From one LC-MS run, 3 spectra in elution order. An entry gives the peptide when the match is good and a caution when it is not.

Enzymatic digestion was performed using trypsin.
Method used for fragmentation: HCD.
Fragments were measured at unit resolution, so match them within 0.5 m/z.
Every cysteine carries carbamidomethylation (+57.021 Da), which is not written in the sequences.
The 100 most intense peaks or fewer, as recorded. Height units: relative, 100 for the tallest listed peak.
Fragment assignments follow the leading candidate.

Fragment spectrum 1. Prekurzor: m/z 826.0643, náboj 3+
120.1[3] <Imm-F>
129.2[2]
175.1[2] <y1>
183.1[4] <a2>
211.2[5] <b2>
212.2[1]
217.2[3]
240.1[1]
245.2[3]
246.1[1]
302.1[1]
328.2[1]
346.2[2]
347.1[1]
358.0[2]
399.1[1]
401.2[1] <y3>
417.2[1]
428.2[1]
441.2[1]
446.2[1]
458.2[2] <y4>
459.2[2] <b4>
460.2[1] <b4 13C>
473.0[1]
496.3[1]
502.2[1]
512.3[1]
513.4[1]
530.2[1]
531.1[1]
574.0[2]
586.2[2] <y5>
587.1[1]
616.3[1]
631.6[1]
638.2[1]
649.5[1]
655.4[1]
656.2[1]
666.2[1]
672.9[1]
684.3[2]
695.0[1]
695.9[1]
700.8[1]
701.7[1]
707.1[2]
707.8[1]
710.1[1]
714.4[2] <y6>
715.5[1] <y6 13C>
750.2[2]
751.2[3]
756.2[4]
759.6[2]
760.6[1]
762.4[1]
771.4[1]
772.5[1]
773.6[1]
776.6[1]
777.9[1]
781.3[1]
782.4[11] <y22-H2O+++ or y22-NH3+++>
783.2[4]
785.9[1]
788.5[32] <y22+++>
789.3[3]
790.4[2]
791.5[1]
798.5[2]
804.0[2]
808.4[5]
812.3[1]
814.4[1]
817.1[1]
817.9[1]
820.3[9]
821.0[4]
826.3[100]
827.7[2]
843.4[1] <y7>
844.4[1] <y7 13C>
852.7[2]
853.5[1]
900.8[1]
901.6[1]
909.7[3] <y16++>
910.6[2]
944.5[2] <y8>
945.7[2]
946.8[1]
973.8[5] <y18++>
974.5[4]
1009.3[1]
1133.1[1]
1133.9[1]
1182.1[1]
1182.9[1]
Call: LPFTAGANGEQKDSDTEKQGPER with an M+1 precursor 0.95
Chemical formula: C103H163N31O40
Measured neutral mass: 2475.171 Da (M+1 peak)

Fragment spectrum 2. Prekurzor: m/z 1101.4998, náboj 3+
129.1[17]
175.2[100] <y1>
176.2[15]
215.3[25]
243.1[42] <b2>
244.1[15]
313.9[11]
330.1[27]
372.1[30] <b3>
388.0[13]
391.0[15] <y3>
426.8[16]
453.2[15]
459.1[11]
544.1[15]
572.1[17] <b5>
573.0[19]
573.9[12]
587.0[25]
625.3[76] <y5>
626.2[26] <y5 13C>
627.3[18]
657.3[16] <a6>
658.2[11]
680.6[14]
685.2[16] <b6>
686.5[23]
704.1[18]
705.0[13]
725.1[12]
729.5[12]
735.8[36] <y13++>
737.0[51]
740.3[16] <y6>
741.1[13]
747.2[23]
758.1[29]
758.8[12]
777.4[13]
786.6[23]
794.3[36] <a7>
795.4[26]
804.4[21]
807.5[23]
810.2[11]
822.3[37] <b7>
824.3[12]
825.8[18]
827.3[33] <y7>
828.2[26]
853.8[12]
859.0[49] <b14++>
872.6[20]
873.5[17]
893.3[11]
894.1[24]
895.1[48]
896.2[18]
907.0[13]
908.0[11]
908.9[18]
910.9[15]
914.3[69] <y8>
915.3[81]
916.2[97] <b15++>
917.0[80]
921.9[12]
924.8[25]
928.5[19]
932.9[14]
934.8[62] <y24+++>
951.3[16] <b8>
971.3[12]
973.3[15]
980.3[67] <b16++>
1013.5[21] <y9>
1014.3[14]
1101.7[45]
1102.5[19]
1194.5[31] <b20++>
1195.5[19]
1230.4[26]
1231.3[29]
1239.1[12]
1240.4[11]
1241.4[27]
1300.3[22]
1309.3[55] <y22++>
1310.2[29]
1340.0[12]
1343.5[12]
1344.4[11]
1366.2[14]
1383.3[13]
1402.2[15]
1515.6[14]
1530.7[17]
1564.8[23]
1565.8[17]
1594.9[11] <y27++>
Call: LEEEALHEYREDSN[Deamidated]DKISEVSSDSFTDR with an M+1 precursor 0.55; or LEEEALHEYREDSNDKISEVSSDSFTDR with an M+2 precursor 0.30
The extra dalton could be deamidation or an isotope peak.
Measured neutral mass: 3301.478 Da (M+1 peak)

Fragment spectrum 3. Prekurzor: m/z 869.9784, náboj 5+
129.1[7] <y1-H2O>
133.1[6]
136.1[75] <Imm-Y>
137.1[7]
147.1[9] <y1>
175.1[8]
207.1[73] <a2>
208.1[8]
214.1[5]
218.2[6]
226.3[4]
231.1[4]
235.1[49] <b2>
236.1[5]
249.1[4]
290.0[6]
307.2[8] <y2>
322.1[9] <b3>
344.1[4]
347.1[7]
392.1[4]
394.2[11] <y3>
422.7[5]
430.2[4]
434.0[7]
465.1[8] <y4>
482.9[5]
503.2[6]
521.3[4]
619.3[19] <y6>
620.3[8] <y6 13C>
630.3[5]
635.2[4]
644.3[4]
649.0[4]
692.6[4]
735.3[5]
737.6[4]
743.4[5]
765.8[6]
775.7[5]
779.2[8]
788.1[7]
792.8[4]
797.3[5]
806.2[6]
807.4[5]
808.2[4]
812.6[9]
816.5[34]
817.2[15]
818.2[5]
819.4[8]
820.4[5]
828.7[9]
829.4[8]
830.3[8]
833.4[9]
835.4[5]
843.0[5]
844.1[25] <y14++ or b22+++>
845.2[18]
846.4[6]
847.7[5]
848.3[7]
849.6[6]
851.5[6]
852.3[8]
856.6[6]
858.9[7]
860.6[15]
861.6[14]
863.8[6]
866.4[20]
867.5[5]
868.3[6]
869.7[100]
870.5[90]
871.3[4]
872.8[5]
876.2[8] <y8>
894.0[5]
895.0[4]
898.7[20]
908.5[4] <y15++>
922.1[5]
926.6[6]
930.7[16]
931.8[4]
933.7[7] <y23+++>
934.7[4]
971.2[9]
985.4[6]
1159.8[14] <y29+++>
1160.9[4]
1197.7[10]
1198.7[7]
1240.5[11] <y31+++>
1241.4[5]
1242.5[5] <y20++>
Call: YASSGCEITLPHTEKADHEELCEFRPYSCPCPGASCK with an M+2 precursor 0.90
Chemical formula: C182H275N51O63S5
Measured neutral mass: 4344.856 Da (M+2 peak)